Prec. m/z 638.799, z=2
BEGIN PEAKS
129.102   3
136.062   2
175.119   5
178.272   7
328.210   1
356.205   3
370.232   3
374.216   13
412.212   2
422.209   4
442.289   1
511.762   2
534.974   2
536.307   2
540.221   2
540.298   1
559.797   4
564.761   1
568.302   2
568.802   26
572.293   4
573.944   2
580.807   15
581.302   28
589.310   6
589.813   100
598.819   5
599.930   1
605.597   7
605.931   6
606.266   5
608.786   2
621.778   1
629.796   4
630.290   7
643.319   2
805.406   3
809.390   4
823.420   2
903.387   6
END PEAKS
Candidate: not identified

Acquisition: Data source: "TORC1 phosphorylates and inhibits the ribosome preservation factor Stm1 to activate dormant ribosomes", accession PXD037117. Species listed for the study: Saccharomyces cerevisiae and Homo sapiens. MS/MS acquired on Orbitrap Fusion Lumos.